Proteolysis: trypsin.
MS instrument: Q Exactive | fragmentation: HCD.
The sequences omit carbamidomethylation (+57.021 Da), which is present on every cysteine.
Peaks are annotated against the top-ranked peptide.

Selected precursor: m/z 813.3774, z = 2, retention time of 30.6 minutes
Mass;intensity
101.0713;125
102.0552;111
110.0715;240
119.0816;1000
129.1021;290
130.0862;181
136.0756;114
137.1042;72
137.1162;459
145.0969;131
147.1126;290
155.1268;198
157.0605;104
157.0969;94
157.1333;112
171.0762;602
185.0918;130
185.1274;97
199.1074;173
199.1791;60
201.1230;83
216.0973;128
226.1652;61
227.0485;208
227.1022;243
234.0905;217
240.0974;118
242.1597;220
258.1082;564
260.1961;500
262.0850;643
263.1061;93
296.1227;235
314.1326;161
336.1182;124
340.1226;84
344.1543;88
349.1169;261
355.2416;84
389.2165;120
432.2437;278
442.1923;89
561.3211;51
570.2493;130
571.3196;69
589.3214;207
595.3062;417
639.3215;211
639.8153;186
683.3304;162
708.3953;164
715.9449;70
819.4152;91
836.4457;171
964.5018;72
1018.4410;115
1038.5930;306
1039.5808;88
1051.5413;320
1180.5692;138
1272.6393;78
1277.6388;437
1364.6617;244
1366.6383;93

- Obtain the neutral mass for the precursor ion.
  The calculation (m/z − 1.00728) × 2 returns 1624.740 Da.

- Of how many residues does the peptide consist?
  A total of 14 residues.

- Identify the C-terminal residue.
  Lysine (K).

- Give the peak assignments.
  147.1126 y1 +K, 260.1961 y2 +I, 432.2437 y4 +GD, 595.3062 y5 +Y, 708.3953 y6 +I, 836.4457 y7 +Q, 964.5018 y8 +Q, 1051.5413 y9 +S, 1180.5692 y10 +E, 1277.6388 y11 +P, 639.3215 y11^2+, 1364.6617 y12 +S, 262.0850 b2 +TC, 349.1169 b3 +S, 129.1021 y1-H2O, 130.0862 y1-NH3, 819.4152 y7-NH3, 234.0905 a2, 296.1227 internal SPE-H2O, 314.1326 internal SPE, 336.1182 internal YGD, 344.1543 internal SQQ, 442.1923 internal PESQ, 570.2493 internal PESQQ, 683.3304 internal PESQQI, 101.0713 immonium Q, 102.0552 immonium E, 136.0756 immonium Y

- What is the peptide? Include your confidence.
  TCSPESQQIYGDIK
Estimated confidence: 99%

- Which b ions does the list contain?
  b2 and b3.